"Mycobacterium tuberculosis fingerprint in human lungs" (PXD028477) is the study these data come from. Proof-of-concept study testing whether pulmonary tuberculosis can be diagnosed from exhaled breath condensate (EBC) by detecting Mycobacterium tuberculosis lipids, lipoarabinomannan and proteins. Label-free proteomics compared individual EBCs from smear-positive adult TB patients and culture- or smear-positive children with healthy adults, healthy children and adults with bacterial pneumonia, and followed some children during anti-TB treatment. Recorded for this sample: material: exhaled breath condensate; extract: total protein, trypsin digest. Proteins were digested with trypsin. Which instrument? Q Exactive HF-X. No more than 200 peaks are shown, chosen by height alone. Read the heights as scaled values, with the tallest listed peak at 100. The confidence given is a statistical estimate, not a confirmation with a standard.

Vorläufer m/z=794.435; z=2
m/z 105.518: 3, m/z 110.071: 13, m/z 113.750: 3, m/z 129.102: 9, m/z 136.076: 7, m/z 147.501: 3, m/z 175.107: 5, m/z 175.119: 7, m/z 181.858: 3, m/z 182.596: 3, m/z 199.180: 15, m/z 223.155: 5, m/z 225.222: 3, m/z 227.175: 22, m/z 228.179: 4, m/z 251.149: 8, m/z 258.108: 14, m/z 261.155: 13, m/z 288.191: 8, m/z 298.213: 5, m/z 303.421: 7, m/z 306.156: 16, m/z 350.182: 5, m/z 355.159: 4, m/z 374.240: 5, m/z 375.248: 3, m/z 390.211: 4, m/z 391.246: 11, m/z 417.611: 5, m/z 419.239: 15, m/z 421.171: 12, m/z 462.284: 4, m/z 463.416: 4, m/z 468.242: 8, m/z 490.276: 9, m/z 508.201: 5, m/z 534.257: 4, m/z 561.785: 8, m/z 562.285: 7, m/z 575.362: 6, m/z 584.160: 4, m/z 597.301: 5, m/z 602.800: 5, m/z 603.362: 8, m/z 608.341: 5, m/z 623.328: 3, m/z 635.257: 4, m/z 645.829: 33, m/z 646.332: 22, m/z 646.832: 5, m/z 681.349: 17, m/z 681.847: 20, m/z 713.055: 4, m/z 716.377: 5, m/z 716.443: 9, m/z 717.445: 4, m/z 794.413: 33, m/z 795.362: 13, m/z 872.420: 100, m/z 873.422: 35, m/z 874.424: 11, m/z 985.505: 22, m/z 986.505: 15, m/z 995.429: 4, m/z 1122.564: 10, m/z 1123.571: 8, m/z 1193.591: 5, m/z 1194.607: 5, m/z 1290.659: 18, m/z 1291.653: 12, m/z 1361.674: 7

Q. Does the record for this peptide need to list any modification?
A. No, none.

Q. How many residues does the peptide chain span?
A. Length: 14 residues.

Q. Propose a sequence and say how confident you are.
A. ILAPAHLPQEQSQR - high

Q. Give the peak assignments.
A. 110.071 imm H, 175.119 y1, 199.180 a2, 223.155 internal HL-CO, 227.175 b2, 228.179 b2 M+1, 251.149 internal HL, 258.108 internal QE, 298.213 b3, 306.156 internal PAH, 355.159 internal PQE, 390.211 y3, 419.239 internal PAHL, 468.242 internal LPQE, 561.785 y9^2, 562.285 y9^2 M+1, 575.362 a6, 597.301 y10^2, 603.362 b6, 645.829 y11^2, 646.332 y11^2 M+1, 646.832 y11^2 M+2, 681.349 y12^2, 681.847 y12^2 M+1, 716.443 b7, 717.445 b7 M+1, 872.420 y7, 873.422 y7 M+1, 874.424 y7 M+2, 985.505 y8, 986.505 y8 M+1, 1122.564 y9, 1123.571 y9 M+1, 1193.591 y10, 1290.659 y11, 1291.653 y11 M+1, 1361.674 y12

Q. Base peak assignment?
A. Assignment for m/z 872.420: y7, i.e. the last 7 residues (PQEQSQR), charge 1+.

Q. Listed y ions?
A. y1, y3, y7, y8, y9, y10, y11 and y12.

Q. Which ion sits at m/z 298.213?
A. Peak at m/z 298.213, assigned b3: the first 3 residues (ILA), charge 1+.